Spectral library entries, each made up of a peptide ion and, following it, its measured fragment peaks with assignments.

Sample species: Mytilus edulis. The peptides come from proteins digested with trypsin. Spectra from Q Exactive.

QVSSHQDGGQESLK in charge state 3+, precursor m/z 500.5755
mz=110.0714 int=60 [imm. H]
mz=129.0662 int=7
mz=129.1024 int=88 [y1-H2O]
mz=130.0862 int=28 [y1-NH3]
mz=136.0757 int=24
mz=138.0910 int=7
mz=147.1131 int=43 [y1]
mz=155.1185 int=8
mz=173.1287 int=6
mz=175.1192 int=22
mz=182.1284 int=30
mz=183.1128 int=100
mz=200.1393 int=19 [a2]
mz=203.1025 int=6
mz=210.1234 int=5 [b2-H2O]
mz=225.0980 int=17 [internal SH]
mz=235.1442 int=4
mz=247.1291 int=18
mz=260.1962 int=14 [y2]
mz=269.6406 int=8
mz=276.1102 int=8
mz=297.1548 int=5 [b3-H2O]
mz=312.1294 int=7 [internal SSH]
mz=325.1563 int=8 [b6-H2O++]
mz=347.2288 int=18 [y3]
mz=353.1566 int=4 [internal SHQ]
mz=358.1386 int=5 [internal QDGG]
mz=366.1783 int=6
mz=374.1559 int=6
mz=382.6699 int=14 [b7-H2O++]
mz=384.1884 int=6 [b4-H2O]
mz=400.1938 int=17
mz=438.2072 int=5
mz=440.1879 int=7 [b9-NH3++]
mz=448.2054 int=5
mz=452.2437 int=21
mz=456.2201 int=6
mz=457.2124 int=6
mz=458.2602 int=6 [y4-H2O]
mz=466.2789 int=7
mz=472.2297 int=6 [y9-H2O++]
mz=473.2451 int=21
mz=493.2505 int=7
mz=503.7211 int=6 [b10-H2O++]
mz=521.2473 int=7 [b5-H2O]
mz=522.2318 int=5 [b5-NH3]
mz=549.7609 int=17 [y10++]
mz=555.2151 int=7
mz=568.2424 int=6 [b11-H2O++]
mz=587.3048 int=4 [y5-NH3]
mz=593.2789 int=5 [y11++]
mz=619.2753 int=5
mz=628.2812 int=7 [y12-NH3++]
mz=632.3617 int=4
mz=636.7911 int=16 [y12++]
mz=637.2934 int=17 [y12++ iso1]
mz=718.3715 int=23 [y7]
mz=771.3466 int=6
mz=779.2737 int=5
mz=833.4030 int=37 [y8]
mz=943.4422 int=5 [y9-H2O]
mz=944.4374 int=13 [y9-NH3]
mz=961.4608 int=7 [y9]
mz=1521.9713 int=5
Confidence: 0.99

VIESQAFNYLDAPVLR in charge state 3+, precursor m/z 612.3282
mz=129.1019 int=16
mz=130.0646 int=3
mz=130.0858 int=5
mz=136.0753 int=49 [imm. Y]
mz=147.1123 int=8
mz=159.0912 int=10
mz=169.1337 int=4 [internal PV-CO]
mz=170.0590 int=5
mz=173.1281 int=16
mz=175.1188 int=20 [y1]
mz=185.1642 int=26 [a2]
mz=197.1280 int=9 [internal PV]
mz=199.0700 int=3
mz=201.1225 int=7 [internal LD-CO]
mz=213.0855 int=5
mz=213.1593 int=16 [b2]
mz=214.1541 int=3
mz=215.1377 int=5
mz=216.0970 int=10 [internal SQ]
mz=229.1172 int=7 [internal LD]
mz=235.1064 int=22
mz=242.6647 int=7 [y4++]
mz=249.1591 int=7
mz=250.1171 int=3
mz=260.1948 int=5
mz=262.1173 int=6 [internal FN]
mz=271.1753 int=6 [y2-NH3]
mz=287.1330 int=5 [internal SQA]
mz=288.2027 int=4 [y2]
mz=327.1284 int=12
mz=342.2016 int=5 [b3]
mz=355.0683 int=6
mz=357.0678 int=10
mz=375.1984 int=3
mz=387.2692 int=5 [y3]
mz=398.1635 int=6
mz=416.1781 int=6 [internal ESQA]
mz=420.2260 int=3
mz=467.2950 int=7 [y4-NH3]
mz=484.3235 int=39 [y4]
mz=512.2548 int=6
mz=515.2476 int=3
mz=555.3599 int=78 [y5]
mz=557.2888 int=3 [b5]
mz=628.3310 int=12 [b6]
mz=645.3444 int=3
mz=653.3710 int=3
mz=670.3865 int=100 [y6]
mz=706.3199 int=2
mz=743.9115 int=5
mz=783.4722 int=32 [y7]
mz=787.4269 int=8
mz=821.4105 int=3
mz=840.3497 int=3
mz=889.4310 int=6 [b8]
mz=943.4653 int=6
mz=946.5313 int=19 [y8]
mz=1052.4965 int=5 [b9]
mz=1060.5774 int=13 [y9]
mz=1098.5219 int=3
mz=1154.5782 int=3
mz=1163.5544 int=6
mz=1207.6442 int=6 [y10]
mz=1278.6902 int=3 [y11]
Confidence: 0.99

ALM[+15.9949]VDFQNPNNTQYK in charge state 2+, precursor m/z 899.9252
mz=129.1017 int=7 [y1-H2O]
mz=136.0751 int=5 [imm. Y]
mz=147.1129 int=6 [y1]
mz=157.1331 int=15 [a2]
mz=175.1191 int=11
mz=180.1011 int=5
mz=185.1282 int=17 [b2]
mz=197.1282 int=6
mz=212.1032 int=5 [internal NP]
mz=219.1150 int=16 [internal M[+15.9949]V-CO]
mz=247.1103 int=17 [internal M[+15.9949]V]
mz=261.1265 int=5 [internal LM[+15.9949]]
mz=289.1215 int=5
mz=298.1401 int=5
mz=310.1750 int=12 [y2]
mz=326.1439 int=4 [internal NPN]
mz=332.1637 int=44 [b3]
mz=360.1971 int=7 [internal LM[+15.9949]V]
mz=362.1367 int=21 [internal M[+15.9949]VD]
mz=409.1821 int=5
mz=431.2312 int=5 [b4]
mz=438.2336 int=5 [y3]
mz=475.2213 int=5 [internal LM[+15.9949]VD]
mz=487.1820 int=5
mz=539.2794 int=16 [y4]
mz=546.2608 int=6 [b5]
mz=555.2511 int=5 [internal PNNTQ]
mz=573.2651 int=5
mz=629.3011 int=12
mz=653.3272 int=13 [y5]
mz=693.3106 int=7
mz=728.3569 int=4
mz=781.3176 int=5
mz=821.3903 int=5 [b7]
mz=827.3761 int=6
mz=833.4221 int=13
mz=834.4409 int=5
mz=846.4079 int=5 [y7-H2O]
mz=847.3912 int=16 [y7-NH3]
mz=858.8810 int=5
mz=864.4201 int=100 [y7]
mz=881.4520 int=5
mz=932.4969 int=6
mz=961.4486 int=5 [y8-NH3]
mz=972.4357 int=7
mz=978.4649 int=36 [y8]
mz=1036.4286 int=6
mz=1061.5488 int=6
mz=1071.5128 int=5
mz=1072.4984 int=4
mz=1089.5000 int=6 [y9-NH3]
mz=1106.5137 int=13 [y9]
mz=1182.6150 int=14
mz=1236.5685 int=6 [y10-NH3]
mz=1253.5890 int=19 [y10]
mz=1311.6736 int=12
mz=1312.6670 int=17
mz=1351.5823 int=7 [y11-NH3]
mz=1368.6172 int=31 [y11]
mz=1404.6979 int=22
mz=1429.6221 int=5
mz=1450.7070 int=5
mz=1467.6750 int=19 [y12]
mz=1493.6133 int=5
Confidence: 0.99

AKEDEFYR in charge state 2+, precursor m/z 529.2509
mz=74.0605 int=3
mz=84.0447 int=13 [imm. E-H2O]
mz=84.0811 int=42 [imm. K-NH3]
mz=86.0967 int=14
mz=87.0556 int=4
mz=101.0711 int=5
mz=101.1074 int=2 [imm. K]
mz=102.0551 int=9 [imm. E]
mz=104.0529 int=7
mz=110.0712 int=8
mz=112.0868 int=2 [imm. R-NH3]
mz=120.0808 int=5 [imm. F]
mz=129.0660 int=3
mz=129.1021 int=100
mz=130.0859 int=7
mz=136.0755 int=9 [imm. Y]
mz=141.0654 int=3
mz=141.1019 int=5
mz=147.1126 int=10
mz=155.1174 int=2
mz=158.0923 int=3 [y1-NH3]
mz=159.0764 int=3
mz=167.0925 int=2
mz=169.0973 int=3
mz=169.1333 int=2
mz=171.0760 int=2
mz=171.1487 int=2
mz=175.1189 int=11 [y1]
mz=183.1129 int=3 [b2-NH3]
mz=187.0713 int=4
mz=195.1125 int=3
mz=197.1283 int=3
mz=199.1800 int=2
mz=200.1392 int=5 [b2]
mz=209.1035 int=6
mz=240.0969 int=4
mz=240.1341 int=3
mz=246.1814 int=2
mz=284.1226 int=3
mz=284.1963 int=2
mz=286.1402 int=2
mz=303.2021 int=3
mz=321.1571 int=3 [y2-NH3]
mz=322.1870 int=2
mz=338.1812 int=3 [y2]
mz=343.2328 int=4
mz=355.2693 int=2
mz=423.2321 int=4
mz=430.2766 int=2
mz=485.2464 int=5 [y3]
mz=493.7322 int=6 [y7++]
mz=558.3599 int=2
mz=568.3392 int=2
mz=597.2948 int=2
mz=614.2916 int=13 [y4]
mz=654.3233 int=5
mz=729.3190 int=18 [y5]
mz=750.3394 int=3
mz=755.3663 int=2
mz=816.4074 int=6
mz=840.3447 int=5 [y6-H2O]
mz=858.3600 int=40 [y6]
mz=909.4058 int=2
mz=926.4302 int=4
Confidence: 0.99

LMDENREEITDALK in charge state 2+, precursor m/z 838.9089
mz=129.1017 int=43 [y1-H2O]
mz=130.0858 int=25 [y1-NH3]
mz=136.0749 int=17
mz=147.1120 int=33 [y1]
mz=169.1325 int=20
mz=175.1179 int=6
mz=199.0703 int=4
mz=201.1219 int=7
mz=213.0856 int=11
mz=217.1359 int=25 [a2]
mz=226.1182 int=6
mz=229.1169 int=4
mz=234.1439 int=6
mz=240.1334 int=4
mz=242.1844 int=4 [y2-H2O]
mz=245.1316 int=5 [b2]
mz=260.1957 int=24 [y2]
mz=288.1173 int=12 [internal TDA]
mz=331.2312 int=22 [y3]
mz=339.2004 int=3
mz=360.1557 int=5 [b3]
mz=446.2600 int=15 [y4]
mz=497.2784 int=6
mz=547.3005 int=5 [y5]
mz=549.2543 int=4
mz=559.3069 int=20
mz=565.7554 int=4 [b9++]
mz=650.3299 int=4 [y11-H2O++]
mz=659.3297 int=7 [y11++]
mz=660.3917 int=4 [y6]
mz=665.2906 int=4 [b11-NH3++]
mz=673.7963 int=13 [b11++]
mz=833.4530 int=6
mz=858.3852 int=6
mz=860.3871 int=4 [a7]
mz=888.3942 int=6 [b7]
mz=915.4649 int=4
mz=987.4373 int=14
mz=989.4285 int=7 [a8]
mz=994.4240 int=4
mz=1016.5126 int=6
mz=1017.4309 int=36 [b8]
mz=1045.5406 int=5
mz=1045.7512 int=4
mz=1046.5261 int=14
mz=1058.4808 int=4
mz=1084.4543 int=5
mz=1102.4581 int=20
mz=1130.5081 int=16 [b9]
mz=1160.5449 int=4
mz=1171.5504 int=6
mz=1231.5479 int=4 [b10]
mz=1233.4814 int=9
mz=1274.5632 int=5
mz=1313.6356 int=4
mz=1314.6196 int=6
mz=1346.5845 int=100 [b11]
mz=1417.6182 int=56 [b12]
mz=1427.2198 int=4
mz=1433.6984 int=6
mz=1502.7036 int=19 [a13]
mz=1503.6936 int=22
mz=1530.6991 int=28 [b13]
mz=1548.7249 int=5
Confidence: 0.99